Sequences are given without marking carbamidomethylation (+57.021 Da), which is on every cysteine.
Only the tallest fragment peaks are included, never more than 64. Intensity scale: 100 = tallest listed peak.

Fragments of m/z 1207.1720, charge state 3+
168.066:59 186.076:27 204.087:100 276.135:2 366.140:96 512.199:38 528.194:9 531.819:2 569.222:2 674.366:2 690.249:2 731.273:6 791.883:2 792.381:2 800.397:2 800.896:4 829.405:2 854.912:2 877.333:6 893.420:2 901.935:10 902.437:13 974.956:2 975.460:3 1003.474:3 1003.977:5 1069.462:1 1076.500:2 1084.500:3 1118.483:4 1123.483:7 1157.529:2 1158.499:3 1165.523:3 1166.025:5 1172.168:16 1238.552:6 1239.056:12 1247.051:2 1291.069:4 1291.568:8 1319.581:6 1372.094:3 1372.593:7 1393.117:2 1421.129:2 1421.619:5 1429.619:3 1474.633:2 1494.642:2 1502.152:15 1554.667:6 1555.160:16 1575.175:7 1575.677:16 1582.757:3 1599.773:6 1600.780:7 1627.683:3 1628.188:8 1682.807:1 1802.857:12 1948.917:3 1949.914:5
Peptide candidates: unidentified
Observed mass: 3618.494 Da

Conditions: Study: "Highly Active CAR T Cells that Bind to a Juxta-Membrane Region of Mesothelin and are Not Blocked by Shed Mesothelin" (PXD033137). The specimen is from Homo sapiens. Protease for the digest: trypsin. Mass spectrometer: Orbitrap Fusion.